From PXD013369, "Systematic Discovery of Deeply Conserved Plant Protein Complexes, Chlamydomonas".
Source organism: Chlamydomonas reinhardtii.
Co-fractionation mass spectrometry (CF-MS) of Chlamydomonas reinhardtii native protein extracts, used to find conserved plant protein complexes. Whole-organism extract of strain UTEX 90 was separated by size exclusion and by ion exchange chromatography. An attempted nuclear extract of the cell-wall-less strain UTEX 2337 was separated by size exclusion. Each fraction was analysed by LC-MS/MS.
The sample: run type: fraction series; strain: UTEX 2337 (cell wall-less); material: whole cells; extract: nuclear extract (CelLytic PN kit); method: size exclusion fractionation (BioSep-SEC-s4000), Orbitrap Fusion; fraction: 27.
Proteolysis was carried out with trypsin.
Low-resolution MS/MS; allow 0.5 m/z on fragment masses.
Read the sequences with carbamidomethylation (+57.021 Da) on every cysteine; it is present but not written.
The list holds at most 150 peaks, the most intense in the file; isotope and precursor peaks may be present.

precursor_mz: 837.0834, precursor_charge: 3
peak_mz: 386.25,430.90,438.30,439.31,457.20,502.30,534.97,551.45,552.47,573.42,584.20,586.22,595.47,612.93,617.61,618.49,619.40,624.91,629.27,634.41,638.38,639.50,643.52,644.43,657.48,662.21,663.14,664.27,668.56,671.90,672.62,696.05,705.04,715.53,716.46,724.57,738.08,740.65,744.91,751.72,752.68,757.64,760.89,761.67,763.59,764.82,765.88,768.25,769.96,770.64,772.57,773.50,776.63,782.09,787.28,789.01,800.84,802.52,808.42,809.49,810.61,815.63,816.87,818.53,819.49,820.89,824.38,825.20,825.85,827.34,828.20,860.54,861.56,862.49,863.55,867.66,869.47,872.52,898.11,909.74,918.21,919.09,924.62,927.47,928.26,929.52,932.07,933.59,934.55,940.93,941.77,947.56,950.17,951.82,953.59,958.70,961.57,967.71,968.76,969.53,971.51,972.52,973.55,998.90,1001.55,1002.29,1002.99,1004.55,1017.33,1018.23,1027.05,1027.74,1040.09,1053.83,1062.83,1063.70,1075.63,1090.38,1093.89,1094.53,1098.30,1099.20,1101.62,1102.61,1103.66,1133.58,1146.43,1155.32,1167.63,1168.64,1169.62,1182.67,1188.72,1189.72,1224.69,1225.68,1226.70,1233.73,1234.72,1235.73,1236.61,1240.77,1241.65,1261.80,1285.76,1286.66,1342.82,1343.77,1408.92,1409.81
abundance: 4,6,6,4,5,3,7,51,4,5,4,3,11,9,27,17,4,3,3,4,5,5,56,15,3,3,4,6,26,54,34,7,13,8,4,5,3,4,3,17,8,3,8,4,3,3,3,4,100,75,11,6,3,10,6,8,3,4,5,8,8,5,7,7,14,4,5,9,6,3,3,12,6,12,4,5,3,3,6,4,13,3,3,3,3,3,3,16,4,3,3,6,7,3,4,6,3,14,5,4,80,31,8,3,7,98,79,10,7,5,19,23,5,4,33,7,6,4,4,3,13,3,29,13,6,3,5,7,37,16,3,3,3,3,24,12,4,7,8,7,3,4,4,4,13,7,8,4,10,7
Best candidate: N(+0.98)GAAAAGDKDVPVGPSPAAM(+15.99)AAAAAAAAK
Confidence: 90%
Modified residues: deamidation on N1 and oxidation on M20; Monoisotopic mass: 2508.2279 Da; Mass error: +0.2 ppm; Intensity explained: 44%; Bonds covered: 16 of 28; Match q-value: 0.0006; Protein: Uncharacterized protein (CHLRE_17g712300v5, A0A2K3CPR2); Location: 953-981; Organism: Chlamydomonas reinhardtii; Precursor neutral mass: 2508.228 Da; Stretches of unproven order: N1-A4, G7-D8, K9-D10, P12-V13, P15-S16, A24-K29
Ion assignments:
502.30,y6
573.42,y7
644.43,y8
715.53,y9
862.49,y10
933.59,y11
1004.55,y12
1101.62,y13
551.45,y13^2+
1285.76,y15
643.52,y15^2+
1342.82,y16
671.90,y16^2+
769.96,y18^2+
819.49,y19^2+
1027.05,y23^2+
1062.83,y24^2+
1098.30,y25^2+
386.25,b5
457.20,b6
629.27,b8
872.52,b10
971.51,b11
1167.63,b13
1224.69,b14
612.93,b14^2+
705.04,b16^2+
716.46,y9 13C
863.55,y10 13C
934.55,y11 13C
972.52,b11 13C
1102.61,y13 13C
1168.64,b13 13C
1225.68,b14 13C
1286.66,y15 13C
1343.77,y16 13C